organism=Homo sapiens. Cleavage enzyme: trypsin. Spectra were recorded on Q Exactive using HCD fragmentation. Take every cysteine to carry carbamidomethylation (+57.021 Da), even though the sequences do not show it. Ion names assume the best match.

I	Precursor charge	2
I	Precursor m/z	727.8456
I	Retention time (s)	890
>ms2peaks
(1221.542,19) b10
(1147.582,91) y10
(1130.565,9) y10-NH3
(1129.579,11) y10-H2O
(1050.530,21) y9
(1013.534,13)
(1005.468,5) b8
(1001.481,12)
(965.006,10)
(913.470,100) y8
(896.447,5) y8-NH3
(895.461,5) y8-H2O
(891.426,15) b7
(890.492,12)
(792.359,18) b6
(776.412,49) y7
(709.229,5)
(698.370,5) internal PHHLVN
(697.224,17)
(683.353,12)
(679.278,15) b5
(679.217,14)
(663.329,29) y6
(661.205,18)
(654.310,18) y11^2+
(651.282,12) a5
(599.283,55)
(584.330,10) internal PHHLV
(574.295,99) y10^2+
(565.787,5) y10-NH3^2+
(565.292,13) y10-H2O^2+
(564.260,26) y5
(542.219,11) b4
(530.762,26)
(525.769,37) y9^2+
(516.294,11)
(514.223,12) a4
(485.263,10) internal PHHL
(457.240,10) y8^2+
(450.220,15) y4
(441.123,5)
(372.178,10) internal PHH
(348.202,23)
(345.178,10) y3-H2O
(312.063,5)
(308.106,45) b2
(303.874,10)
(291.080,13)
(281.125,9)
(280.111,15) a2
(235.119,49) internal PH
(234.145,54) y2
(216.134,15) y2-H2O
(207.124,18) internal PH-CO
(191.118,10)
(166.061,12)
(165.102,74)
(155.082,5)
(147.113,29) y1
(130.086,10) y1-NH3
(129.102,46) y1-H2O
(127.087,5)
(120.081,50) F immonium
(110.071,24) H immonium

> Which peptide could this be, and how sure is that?
FCPHHLVNSESK (confidence 99%)